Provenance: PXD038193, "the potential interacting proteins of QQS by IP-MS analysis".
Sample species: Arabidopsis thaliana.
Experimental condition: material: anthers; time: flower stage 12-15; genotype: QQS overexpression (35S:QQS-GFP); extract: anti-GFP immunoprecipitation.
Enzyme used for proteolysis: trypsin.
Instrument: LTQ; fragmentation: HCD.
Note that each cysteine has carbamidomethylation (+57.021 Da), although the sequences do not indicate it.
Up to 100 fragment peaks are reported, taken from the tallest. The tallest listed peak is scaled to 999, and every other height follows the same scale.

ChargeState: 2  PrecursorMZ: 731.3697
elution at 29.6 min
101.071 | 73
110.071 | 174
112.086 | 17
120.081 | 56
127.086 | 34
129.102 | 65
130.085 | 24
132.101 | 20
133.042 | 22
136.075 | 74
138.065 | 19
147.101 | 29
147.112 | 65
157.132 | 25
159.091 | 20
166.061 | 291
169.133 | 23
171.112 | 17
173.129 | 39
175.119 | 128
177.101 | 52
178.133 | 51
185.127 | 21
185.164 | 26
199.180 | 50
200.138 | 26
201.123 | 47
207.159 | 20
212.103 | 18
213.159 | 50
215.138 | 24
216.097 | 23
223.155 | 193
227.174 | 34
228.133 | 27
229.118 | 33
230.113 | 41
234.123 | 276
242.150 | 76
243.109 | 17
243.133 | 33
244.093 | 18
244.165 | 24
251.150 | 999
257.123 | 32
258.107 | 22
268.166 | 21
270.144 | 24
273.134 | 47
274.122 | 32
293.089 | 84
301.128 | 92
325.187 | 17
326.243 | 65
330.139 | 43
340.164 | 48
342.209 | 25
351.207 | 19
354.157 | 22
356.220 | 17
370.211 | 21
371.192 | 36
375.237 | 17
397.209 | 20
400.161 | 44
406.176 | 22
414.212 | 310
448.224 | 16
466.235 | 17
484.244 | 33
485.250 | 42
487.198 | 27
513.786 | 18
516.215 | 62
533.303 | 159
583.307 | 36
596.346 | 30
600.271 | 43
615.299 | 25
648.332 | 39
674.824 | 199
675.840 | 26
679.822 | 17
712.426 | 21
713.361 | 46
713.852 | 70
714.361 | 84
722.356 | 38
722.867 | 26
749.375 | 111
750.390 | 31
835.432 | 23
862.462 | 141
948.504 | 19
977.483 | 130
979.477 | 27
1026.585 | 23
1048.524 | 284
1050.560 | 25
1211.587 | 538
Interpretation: LHYADLTDASSLR
Chance of being right: 0.99
Alternative assignments: -
Elemental formula: C63H100N18O22; Matched intensity: 57%; Cleavages seen: 10 of 12; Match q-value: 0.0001; Protein match: GDP-mannose 4,6 dehydratase 2 (MUR1, P93031); Protein positions: 87-99; Species: Arabidopsis thaliana; Measured neutral mass: 1460.725 Da
Ions assigned: b2 at 251.150, y11 at 1211.587, b3 at 414.212, y10 at 1048.524, y12++ at 674.824, a2 at 223.155, immonium H at 110.071, y5 at 533.303, y8 at 862.462, y9 at 977.483, y1 at 175.119, y7 at 749.375, internal HY at 301.128, immonium Y at 136.075, internal HY-CO at 273.134, internal SL at 201.123, b6 at 713.361, b5 at 600.271, b4 at 485.250, y6 at 648.332, internal SL-CO at 173.129, prec-H2O++ at 722.356, internal DL at 229.118, internal LT at 215.138, immonium R-NH3 at 112.086, y3 at 375.237